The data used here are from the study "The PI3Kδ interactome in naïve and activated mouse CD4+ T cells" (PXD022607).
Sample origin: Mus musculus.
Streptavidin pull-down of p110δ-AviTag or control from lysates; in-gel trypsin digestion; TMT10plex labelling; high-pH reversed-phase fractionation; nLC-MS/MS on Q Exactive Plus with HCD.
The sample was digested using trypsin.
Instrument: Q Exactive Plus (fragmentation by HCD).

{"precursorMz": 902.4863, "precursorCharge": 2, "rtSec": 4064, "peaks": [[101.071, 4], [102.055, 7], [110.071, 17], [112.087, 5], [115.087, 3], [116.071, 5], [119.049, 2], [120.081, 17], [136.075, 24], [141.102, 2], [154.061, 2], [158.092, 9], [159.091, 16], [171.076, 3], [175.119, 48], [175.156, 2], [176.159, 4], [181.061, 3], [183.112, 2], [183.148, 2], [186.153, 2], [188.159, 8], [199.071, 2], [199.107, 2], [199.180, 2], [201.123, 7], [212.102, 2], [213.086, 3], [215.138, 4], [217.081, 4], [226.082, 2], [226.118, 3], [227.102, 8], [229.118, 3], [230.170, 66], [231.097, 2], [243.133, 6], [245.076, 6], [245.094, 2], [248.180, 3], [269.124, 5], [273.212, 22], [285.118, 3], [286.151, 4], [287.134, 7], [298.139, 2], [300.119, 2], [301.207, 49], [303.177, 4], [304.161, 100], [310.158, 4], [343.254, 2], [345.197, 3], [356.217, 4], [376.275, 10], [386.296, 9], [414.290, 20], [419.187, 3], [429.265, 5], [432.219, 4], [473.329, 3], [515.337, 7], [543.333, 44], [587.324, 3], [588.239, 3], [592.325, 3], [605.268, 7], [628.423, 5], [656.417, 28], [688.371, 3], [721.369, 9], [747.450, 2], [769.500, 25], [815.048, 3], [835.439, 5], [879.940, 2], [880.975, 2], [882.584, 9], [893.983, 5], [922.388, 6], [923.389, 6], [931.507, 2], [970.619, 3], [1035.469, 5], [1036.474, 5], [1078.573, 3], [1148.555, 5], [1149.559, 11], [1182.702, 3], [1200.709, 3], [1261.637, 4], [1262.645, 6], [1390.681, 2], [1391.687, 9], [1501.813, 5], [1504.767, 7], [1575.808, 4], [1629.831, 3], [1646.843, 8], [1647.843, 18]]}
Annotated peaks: 175.119 (y1 +R), 304.161 (y2 +E), 419.187 (y3 +N(deam)), 605.268 (y4 +W), 922.388 (y7 +STE), 1035.469 (y8 +I), 1148.555 (y9 +L), 1261.637 (y10 +I), 1390.681 (y11 +E), 301.207 (b1 +(tmt)-A), 414.290 (b2 +I), 543.333 (b3 +E), 656.417 (b4 +I), 769.500 (b5 +L), 882.584 (b6 +I), 158.092 (y1-NH3), 286.151 (y2-H2O), 287.134 (y2-NH3), 588.239 (y4-NH3), 273.212 (a1), 386.296 (a2), 515.337 (a3), 628.423 (a4), 183.112 (int IS-H2O), 201.123 (int IS), 213.086 (int TE-H2O), 215.138 (int IE-CO), 217.081 (int N(deam)E-CO), 231.097 (int TE), 243.133 (int IE), 245.076 (int N(deam)E), 356.217 (int IEI), 102.055 (immonium E), 112.087 (immonium R-NH3), 159.091 (immonium W), 230.170 (whole tag), 923.389 (y7 isotope), 1036.474 (y8 isotope)
Likeliest peptide: (tmt)-AIEILISTEWN(deam)ER [firm]
Calculated mass: 1802.9617 Da; Error: -2.0 ppm; Matched intensity: 65%; Bond coverage: 10 of 12; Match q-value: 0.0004; Organism: Mus musculus; Neutral mass: 1802.958 Da; Order not fixed by the main ion series: S7-E9